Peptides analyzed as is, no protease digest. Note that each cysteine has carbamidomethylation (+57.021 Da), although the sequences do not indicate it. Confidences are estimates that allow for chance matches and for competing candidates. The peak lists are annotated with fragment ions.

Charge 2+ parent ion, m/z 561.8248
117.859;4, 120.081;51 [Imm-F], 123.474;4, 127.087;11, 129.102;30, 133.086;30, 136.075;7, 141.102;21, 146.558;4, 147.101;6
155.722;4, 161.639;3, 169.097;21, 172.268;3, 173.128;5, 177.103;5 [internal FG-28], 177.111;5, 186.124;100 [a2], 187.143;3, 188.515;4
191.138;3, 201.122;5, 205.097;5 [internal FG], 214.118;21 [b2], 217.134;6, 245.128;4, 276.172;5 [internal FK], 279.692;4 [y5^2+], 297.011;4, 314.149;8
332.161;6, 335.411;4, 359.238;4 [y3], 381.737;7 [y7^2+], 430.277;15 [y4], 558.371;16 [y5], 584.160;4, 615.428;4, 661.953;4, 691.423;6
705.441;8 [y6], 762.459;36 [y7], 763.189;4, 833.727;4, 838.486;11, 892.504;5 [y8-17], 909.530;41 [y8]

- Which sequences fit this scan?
  NVFGFKALRA, 99%

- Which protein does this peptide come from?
  Ribulose bisphosphate carboxylase large chain (rbcL, P04991, Medicago sativa), residues 123 to 132 (not unique: other genes encoding it, 11).